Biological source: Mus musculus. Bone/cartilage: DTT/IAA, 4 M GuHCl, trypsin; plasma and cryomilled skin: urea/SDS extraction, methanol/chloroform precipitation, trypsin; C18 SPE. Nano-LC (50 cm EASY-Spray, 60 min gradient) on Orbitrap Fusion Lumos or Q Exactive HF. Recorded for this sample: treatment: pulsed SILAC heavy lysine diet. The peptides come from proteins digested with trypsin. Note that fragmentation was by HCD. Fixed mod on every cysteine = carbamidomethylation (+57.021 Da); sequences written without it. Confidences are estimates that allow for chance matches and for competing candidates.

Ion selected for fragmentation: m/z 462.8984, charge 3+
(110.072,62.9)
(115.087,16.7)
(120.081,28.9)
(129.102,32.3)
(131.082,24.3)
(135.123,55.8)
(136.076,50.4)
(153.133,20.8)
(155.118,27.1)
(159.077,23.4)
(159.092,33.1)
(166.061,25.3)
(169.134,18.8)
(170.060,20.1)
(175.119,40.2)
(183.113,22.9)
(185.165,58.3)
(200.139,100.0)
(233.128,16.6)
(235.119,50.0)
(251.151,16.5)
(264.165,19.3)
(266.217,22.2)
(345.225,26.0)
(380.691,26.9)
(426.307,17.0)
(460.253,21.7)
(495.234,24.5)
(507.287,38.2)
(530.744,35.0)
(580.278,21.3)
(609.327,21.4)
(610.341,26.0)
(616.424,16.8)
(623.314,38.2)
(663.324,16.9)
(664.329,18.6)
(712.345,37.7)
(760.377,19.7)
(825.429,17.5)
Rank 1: NIVGNEHYDVAR
Est. probability: 0.99
Other possibilities: nothing close
Mods: none; Calculated mass: 1385.6688 Da; Precursor error: +3.3 ppm; Share of listed intensity explained: 37%; Bond coverage: 7 of 11; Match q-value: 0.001; Protein match: ATP synthase F(1) complex catalytic subunit beta, mitochondrial (Atp5f1b, P56480); Protein's organism: Mus musculus; Specificity: one end was not made by the enzyme
Identified fragments: 175.119 y1 | 345.225 y3 | 460.253 y4 | 623.314 y5 | 760.377 y6 | 380.691 y6^2+ | 530.744 y9^2+ | 580.278 y10^2+ | 200.139 a2 | 110.072 immonium H | 136.076 immonium Y